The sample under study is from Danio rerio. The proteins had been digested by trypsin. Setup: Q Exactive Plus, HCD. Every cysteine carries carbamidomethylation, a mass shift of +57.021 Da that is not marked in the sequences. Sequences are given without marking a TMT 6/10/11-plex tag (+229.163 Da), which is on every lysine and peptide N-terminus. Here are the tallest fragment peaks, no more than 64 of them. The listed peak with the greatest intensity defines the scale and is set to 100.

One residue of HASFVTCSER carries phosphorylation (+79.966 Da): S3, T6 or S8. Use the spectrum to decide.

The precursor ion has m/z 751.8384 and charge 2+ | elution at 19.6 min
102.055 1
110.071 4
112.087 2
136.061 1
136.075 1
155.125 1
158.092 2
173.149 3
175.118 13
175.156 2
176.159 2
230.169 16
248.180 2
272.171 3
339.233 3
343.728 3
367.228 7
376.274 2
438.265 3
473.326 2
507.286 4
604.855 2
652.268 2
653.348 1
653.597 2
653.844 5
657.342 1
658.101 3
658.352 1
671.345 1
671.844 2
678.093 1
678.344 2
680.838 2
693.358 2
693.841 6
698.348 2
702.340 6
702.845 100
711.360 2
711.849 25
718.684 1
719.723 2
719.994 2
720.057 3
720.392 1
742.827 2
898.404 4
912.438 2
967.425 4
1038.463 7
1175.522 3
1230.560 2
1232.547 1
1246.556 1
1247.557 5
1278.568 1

Supporting ion data: y5 at 652.268 and y7 at 898.404. Fit: S3, not T6. y5 at 652.268 and y7 at 898.404 can be matched with the modification on S3, but not with it on S8. S3 is the site: HAS(ph)FVTCSER.

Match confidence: 0.99
Marked peaks:
mz,ion
175.118,y1
652.268,y5
898.404,y7
367.228,b1
438.265,b2
158.092,y1-NH3
967.425,y8-H3PO4
1038.463,y9-H3PO4
507.286,b3-H3PO4
339.233,a1
702.845,prec-H3PO4^2+
742.827,prec-H2O^2+
102.055,imm(E)
110.071,imm(H)
112.087,imm(R-NH3)
230.169,tag ion